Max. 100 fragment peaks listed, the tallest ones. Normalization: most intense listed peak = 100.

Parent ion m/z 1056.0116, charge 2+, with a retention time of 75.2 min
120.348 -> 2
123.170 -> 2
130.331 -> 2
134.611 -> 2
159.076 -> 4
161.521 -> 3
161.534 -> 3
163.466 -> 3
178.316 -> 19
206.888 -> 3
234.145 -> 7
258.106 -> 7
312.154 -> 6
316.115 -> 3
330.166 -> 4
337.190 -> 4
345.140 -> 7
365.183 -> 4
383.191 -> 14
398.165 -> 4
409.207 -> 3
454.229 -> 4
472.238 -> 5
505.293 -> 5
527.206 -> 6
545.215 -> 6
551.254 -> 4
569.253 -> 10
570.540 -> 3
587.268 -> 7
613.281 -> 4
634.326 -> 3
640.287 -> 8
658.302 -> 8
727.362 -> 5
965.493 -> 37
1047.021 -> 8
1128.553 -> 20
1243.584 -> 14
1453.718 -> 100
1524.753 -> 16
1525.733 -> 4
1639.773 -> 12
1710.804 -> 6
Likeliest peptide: ELSAADAPIDYPSFESAISK, very high
Mods: none; Formula: C94H143N21O34; Theoretical neutral mass: 2110.0106 Da; Precursor mass error: -0.9 ppm; Cleavages seen: 10 of 19; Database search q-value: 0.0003; Order not fixed by the main ion series: E1-S3, P8-D10, S13-E15, S16-I18, S19-K20
Peak annotations: 159.08: int(SA), 234.15: y2, 258.11: int(AAD), 312.15: b3-H2O, 330.17: b3, 345.14: int(SAAD), 383.19: b4-H2O, 454.23: b5-H2O, 472.24: b5, 505.29: y5, 569.25: b6-H2O, 587.27: b6, 613.28: y11-H2O++, 640.29: b7-H2O, 658.30: b7, 727.36: y13++, 965.49: y9, 1128.55: y10, 1243.58: b12, 1453.72: y13, 1524.75: y14, 1639.77: y15, 1710.80: y16

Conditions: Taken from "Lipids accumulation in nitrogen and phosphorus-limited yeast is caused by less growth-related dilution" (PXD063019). Species listed for the study: Yarrowia lipolytica and Rhodotorula toruloides. Sample details: strain: IFO0880; material: cells; method: label-free data-dependent acquisition, Orbitrap Fusion Lumos. The enzyme used for digestion was trypsin. Fragmentation method: HCD.